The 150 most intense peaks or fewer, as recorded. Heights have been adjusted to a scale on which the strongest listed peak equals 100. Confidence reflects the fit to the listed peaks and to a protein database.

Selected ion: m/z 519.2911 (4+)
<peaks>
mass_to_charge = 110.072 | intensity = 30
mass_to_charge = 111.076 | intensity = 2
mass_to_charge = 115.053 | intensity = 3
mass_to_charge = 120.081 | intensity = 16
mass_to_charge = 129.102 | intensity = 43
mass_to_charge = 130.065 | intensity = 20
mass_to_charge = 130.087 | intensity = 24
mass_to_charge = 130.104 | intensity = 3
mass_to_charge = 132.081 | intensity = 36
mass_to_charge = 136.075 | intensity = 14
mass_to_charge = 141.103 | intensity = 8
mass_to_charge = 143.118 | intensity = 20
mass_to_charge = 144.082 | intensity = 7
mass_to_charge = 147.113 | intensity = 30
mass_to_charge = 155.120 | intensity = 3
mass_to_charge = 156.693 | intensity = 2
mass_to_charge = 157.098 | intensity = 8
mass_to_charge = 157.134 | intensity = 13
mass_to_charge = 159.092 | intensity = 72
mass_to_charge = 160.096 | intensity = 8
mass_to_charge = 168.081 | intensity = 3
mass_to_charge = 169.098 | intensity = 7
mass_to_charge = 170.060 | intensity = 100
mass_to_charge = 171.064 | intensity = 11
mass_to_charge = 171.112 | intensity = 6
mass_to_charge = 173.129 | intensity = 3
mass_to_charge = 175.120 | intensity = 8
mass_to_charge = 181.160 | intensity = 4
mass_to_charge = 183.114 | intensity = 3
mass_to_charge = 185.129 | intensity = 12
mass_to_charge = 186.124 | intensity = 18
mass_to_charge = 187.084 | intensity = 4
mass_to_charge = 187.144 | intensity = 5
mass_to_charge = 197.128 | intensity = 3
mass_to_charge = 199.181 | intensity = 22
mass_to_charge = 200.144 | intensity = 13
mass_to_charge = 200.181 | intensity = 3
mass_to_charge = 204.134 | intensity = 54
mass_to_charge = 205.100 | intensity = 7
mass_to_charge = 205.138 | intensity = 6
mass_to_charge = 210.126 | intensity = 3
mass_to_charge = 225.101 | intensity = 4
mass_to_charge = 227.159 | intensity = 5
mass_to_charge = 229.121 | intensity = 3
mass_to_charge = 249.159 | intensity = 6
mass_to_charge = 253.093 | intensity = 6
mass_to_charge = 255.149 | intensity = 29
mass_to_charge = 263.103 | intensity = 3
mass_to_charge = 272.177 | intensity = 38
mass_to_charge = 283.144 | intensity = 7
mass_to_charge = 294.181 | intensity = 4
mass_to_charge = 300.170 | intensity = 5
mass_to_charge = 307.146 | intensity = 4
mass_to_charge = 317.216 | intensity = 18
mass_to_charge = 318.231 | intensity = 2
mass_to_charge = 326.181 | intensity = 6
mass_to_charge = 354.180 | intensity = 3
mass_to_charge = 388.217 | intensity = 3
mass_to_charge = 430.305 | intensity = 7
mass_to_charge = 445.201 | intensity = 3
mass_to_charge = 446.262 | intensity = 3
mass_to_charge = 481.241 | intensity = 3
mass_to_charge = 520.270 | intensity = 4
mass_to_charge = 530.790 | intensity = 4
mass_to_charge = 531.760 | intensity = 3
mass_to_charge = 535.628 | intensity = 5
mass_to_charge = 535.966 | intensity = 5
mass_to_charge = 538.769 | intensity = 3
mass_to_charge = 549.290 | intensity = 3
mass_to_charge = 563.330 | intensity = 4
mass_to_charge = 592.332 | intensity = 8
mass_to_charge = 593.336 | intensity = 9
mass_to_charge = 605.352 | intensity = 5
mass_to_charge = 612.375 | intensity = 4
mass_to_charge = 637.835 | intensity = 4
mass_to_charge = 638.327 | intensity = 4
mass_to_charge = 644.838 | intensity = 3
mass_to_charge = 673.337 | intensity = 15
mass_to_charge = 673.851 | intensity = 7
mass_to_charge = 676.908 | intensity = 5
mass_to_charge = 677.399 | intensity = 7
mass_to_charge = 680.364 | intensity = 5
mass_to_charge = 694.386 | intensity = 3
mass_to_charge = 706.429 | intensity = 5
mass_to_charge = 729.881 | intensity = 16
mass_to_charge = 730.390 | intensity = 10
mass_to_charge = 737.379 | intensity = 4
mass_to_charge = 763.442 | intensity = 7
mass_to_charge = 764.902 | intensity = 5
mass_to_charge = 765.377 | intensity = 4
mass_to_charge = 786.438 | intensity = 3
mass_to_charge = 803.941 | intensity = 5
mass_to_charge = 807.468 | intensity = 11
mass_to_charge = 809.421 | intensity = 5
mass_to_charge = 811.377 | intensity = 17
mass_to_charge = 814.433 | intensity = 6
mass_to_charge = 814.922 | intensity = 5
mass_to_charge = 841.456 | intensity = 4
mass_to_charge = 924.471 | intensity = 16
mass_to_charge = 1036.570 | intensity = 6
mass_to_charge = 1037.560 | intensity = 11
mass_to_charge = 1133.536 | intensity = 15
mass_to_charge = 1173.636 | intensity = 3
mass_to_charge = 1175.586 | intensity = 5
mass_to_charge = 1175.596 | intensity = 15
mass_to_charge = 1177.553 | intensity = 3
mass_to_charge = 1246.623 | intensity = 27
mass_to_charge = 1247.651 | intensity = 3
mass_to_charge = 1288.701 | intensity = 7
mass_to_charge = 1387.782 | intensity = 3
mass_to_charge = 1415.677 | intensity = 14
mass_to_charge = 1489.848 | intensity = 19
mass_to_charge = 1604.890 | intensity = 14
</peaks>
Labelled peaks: 147.113 y1 +K, 204.134 y2 +G, 317.216 y3 +L, 430.305 y4 +L, 612.375 y11^2, 676.908 y12^2 +E, 1489.848 y13 +H, 1604.890 y14 +D, 535.628 y14^3, 592.332 y16^3 +AV, 300.170 b2 +WL, 129.102 y1-H2O, 130.087 y1-NH3, 186.124 y2-H2O, 1415.677 b12-NH3, 272.177 a2, 110.072 H immonium, 159.092 W immonium, 111.076 H immonium 13C, 130.104 y1-H2O 13C, 160.096 W immonium 13C, 205.138 y2 13C, 535.966 y14^3 13C
Hits: {"WLAVDHENVRPDIVLLGK": "99%"}
Modifications: none
Formula: C95H152N26O26
Explained intensity: 36%
Backbone bonds with an ion: 9 of 17
Protein's organism: Rattus norvegicus

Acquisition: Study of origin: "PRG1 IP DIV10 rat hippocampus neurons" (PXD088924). Sample organism: Rattus norvegicus. Sample conditions: material: primary hippocampal neurons, immunoprecipitate; time: 10 days in vitro. Protein digestion was performed with trypsin. Recorded on Q Exactive HF-X. The software merged each recognised isotope cluster into one peak at charge 1.